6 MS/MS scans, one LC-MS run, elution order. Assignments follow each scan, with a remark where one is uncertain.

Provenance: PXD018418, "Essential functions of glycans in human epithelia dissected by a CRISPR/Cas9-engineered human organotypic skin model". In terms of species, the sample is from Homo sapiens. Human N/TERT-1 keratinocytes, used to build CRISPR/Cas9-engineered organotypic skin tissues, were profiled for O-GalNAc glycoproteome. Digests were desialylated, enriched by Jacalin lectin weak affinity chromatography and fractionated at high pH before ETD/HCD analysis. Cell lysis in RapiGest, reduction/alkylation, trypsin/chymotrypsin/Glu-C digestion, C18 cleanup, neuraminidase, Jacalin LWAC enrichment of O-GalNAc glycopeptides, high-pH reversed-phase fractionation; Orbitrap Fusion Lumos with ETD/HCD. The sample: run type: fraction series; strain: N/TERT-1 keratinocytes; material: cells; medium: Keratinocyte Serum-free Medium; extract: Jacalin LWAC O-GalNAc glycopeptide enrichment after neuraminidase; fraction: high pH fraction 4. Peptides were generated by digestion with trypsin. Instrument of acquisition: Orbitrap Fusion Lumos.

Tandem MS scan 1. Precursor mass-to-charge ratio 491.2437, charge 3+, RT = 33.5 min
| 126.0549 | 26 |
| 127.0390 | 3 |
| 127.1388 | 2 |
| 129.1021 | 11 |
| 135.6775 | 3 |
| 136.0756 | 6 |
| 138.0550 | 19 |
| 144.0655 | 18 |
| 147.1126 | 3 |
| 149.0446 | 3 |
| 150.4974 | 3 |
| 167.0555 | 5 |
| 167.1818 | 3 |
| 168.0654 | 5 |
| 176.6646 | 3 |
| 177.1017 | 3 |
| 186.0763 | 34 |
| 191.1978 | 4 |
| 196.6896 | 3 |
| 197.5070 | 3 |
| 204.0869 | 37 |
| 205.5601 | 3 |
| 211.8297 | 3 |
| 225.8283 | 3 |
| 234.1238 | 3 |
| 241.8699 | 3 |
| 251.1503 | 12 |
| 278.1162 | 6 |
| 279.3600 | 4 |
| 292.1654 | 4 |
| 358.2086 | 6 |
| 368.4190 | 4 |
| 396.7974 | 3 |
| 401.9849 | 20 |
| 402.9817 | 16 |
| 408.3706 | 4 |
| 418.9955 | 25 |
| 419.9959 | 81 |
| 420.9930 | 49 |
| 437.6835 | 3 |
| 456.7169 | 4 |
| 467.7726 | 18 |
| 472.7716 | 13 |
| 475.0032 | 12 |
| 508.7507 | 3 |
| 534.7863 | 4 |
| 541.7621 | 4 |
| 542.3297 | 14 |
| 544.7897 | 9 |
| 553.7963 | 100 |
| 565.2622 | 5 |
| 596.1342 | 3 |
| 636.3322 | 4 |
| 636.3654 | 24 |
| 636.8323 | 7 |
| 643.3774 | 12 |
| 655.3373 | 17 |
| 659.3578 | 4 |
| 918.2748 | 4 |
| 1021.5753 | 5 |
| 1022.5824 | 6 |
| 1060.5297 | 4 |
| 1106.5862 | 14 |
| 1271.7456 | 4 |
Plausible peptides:
1. GDYKT[Glycan:O-HexNAc1Hex1]PANLK - very likely
Matched intensity: 43%
Labelled peaks:
129.1021,y1-H2O
136.0756,imm(Y)
138.0550,oxonium HexNAc fragment
144.0655,oxonium HexNAc fragment
147.1126,y1
168.0654,oxonium HexNAc-2H2O
186.0763,oxonium HexNAc-H2O
204.0869,oxonium HexNAc
292.1654,int. YK
467.7726,y8²⁺
542.3297,y5
553.7963,Y0²⁺
565.2622,b5
643.3774,y6
655.3373,Y1²⁺
1106.5862,Y0

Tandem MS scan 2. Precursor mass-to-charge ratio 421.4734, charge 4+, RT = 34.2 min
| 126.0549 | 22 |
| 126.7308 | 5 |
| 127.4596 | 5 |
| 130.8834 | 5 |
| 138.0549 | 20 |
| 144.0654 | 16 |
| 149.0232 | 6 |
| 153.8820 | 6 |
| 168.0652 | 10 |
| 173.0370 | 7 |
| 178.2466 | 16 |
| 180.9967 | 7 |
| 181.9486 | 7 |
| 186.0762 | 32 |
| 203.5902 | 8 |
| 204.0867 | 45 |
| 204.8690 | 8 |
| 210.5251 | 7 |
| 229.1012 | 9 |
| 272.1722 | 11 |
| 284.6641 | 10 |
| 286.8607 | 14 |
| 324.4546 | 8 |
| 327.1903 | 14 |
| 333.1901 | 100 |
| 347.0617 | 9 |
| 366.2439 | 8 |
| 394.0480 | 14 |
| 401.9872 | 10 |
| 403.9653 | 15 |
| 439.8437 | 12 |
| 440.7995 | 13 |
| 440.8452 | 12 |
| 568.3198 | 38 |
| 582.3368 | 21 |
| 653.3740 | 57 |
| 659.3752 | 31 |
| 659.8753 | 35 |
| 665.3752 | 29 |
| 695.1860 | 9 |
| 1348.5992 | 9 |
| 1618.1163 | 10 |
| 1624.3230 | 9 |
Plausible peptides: no peptide assigned

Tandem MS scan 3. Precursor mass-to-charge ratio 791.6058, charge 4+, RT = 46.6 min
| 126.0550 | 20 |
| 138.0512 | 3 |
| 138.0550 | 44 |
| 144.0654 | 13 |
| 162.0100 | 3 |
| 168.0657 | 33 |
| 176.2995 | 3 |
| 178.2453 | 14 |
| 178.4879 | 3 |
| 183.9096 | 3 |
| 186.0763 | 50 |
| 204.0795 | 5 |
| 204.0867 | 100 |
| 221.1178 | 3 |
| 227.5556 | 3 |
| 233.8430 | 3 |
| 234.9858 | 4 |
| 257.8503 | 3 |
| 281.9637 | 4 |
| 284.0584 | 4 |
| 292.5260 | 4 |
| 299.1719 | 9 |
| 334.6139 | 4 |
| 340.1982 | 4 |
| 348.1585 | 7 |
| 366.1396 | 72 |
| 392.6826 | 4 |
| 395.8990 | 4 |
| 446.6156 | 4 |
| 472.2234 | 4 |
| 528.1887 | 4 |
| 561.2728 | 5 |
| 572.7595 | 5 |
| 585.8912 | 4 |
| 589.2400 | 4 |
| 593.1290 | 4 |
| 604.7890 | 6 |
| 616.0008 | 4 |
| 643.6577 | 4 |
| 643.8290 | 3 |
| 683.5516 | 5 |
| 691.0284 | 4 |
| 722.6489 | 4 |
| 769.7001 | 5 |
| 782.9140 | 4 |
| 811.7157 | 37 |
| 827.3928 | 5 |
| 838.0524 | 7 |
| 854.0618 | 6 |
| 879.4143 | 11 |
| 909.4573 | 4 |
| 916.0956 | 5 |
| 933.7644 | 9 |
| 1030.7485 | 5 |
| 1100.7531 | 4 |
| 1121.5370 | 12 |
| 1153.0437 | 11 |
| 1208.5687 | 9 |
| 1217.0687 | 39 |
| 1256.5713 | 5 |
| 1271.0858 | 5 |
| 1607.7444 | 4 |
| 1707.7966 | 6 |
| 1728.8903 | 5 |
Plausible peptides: unknown

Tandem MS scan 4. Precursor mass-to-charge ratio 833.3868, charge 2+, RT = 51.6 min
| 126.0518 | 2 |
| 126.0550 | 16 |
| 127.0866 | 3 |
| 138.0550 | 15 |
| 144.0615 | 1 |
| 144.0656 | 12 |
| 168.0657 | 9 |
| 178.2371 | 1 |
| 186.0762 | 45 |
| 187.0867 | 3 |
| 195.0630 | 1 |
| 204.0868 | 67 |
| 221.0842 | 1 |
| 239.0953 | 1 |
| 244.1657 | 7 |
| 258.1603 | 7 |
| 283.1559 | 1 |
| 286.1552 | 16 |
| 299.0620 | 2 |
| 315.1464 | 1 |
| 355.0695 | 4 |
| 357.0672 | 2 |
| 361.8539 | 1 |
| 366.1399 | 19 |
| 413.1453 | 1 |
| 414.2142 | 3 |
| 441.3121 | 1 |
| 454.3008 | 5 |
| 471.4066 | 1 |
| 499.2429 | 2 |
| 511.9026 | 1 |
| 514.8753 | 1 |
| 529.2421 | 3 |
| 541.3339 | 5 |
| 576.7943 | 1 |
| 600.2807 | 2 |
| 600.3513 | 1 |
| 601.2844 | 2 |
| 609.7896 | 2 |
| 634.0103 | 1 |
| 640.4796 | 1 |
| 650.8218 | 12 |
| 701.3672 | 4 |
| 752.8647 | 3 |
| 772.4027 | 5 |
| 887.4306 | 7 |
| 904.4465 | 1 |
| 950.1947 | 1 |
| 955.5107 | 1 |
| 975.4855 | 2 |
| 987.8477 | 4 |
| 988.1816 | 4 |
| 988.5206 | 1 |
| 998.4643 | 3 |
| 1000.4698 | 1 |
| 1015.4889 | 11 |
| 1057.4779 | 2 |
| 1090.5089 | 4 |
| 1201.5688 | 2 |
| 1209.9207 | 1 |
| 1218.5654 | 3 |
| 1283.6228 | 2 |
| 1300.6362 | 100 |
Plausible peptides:
1. VWQDAC[Carbamidomethyl]S[Glycan:O-HexNAc1Hex1]PLPK - very likely
Matched intensity: 82%
Labelled peaks:
138.0550,oxonium HexNAc fragment
144.0656,oxonium HexNAc fragment
168.0657,oxonium HexNAc-2H2O
186.0762,oxonium HexNAc-H2O
204.0868,oxonium HexNAc
244.1657,y2
258.1603,a2
286.1552,b2
315.1464,int. WQ
366.1399,oxonium HexHexNAc
414.2142,b3
454.3008,y4
499.2429,y9-H2O²⁺
529.2421,b4
541.3339,y5
600.2807,b5
601.2844,y10²⁺
650.8218,Y0²⁺
701.3672,y6
772.4027,y7
887.4306,y8
998.4643,y9-NH3
1015.4889,y9
1057.4779,b9
1201.5688,y10
1300.6362,Y0

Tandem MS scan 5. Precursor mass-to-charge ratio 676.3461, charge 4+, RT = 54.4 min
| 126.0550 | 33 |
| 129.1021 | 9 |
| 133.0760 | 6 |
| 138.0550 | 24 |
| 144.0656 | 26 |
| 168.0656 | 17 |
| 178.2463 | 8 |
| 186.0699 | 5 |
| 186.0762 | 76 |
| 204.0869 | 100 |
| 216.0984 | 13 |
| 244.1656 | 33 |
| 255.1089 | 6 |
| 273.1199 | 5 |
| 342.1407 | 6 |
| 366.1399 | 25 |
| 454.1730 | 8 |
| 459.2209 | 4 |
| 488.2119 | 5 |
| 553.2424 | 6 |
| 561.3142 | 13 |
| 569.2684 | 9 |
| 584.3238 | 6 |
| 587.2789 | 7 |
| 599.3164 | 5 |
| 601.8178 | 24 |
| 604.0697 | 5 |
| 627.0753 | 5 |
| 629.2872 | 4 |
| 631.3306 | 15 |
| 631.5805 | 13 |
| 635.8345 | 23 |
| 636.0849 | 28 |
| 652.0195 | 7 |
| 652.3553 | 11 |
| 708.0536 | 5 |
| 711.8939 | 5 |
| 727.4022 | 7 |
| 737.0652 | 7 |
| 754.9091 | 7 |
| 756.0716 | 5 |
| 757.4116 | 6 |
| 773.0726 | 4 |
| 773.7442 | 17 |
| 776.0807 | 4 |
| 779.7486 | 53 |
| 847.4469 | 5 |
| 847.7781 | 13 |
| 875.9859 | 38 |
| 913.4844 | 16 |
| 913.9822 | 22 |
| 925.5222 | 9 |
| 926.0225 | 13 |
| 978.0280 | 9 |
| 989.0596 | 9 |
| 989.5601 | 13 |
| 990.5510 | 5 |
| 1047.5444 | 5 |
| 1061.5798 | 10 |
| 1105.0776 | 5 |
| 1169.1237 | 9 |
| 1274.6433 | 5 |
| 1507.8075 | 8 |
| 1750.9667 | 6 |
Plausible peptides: unidentified

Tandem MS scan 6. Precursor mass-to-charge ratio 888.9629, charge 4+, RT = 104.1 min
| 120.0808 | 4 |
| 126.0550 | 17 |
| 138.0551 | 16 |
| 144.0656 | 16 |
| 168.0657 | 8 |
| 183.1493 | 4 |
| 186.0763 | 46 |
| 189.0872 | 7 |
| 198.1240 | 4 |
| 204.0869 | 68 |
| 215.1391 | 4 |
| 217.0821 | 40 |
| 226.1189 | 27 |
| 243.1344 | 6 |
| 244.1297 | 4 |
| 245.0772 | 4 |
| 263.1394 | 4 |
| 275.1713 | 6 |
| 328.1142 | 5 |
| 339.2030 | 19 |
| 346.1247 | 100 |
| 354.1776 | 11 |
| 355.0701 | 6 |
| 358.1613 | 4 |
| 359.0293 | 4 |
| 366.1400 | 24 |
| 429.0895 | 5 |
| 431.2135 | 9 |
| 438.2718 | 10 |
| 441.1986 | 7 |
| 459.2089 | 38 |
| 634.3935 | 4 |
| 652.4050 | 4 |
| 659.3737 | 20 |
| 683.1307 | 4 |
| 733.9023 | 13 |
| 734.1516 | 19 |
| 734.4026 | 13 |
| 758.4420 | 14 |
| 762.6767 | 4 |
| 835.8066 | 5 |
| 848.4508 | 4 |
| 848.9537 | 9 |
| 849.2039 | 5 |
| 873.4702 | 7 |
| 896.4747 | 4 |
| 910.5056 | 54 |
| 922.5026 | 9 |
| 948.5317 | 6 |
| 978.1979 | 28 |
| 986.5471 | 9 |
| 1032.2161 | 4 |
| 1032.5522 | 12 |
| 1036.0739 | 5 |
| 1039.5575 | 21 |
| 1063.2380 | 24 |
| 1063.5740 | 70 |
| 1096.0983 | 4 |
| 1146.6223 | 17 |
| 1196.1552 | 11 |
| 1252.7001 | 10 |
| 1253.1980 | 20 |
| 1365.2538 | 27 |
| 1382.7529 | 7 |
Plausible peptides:
1. TDELPQLVTLPHPNLHGPEILDVPSTVQK + O-linked sugar of composition HexNAc1Hex1 (+365.132 Da) (site open) - very likely
Labelled peaks:
138.0551,oxonium HexNAc fragment
144.0656,oxonium HexNAc fragment
168.0657,oxonium HexNAc-2H2O
186.0763,oxonium HexNAc-H2O
189.0872,a2
198.1240,int. PQ-CO
204.0869,oxonium HexNAc
215.1391,int. TL
217.0821,b2
226.1189,int. PQ
243.1344,int. EL
245.0772,int. DE
275.1713,y2
328.1142,b3-H2O
339.2030,int. LPQ
346.1247,b3
358.1613,int. DEL
366.1400,oxonium HexHexNAc
431.2135,a4
438.2718,int. PQLV
441.1986,b4-H2O
459.2089,b4
652.4050,int. PQLVTL
659.3737,y6
758.4420,y7
848.4508,Y1⁴⁺
873.4702,y8
896.4747,b8
910.5056,y25³⁺
922.5026,y17²⁺
986.5471,y9
1039.5575,y19²⁺
1063.2380,Y0³⁺
1063.5740,Y0³⁺ M+1
1096.0983,y20²⁺
1146.6223,y21²⁺
1196.1552,y22²⁺
1252.7001,y23²⁺
1253.1980,y23²⁺ M+1
1365.2538,y25²⁺
1382.7529,y13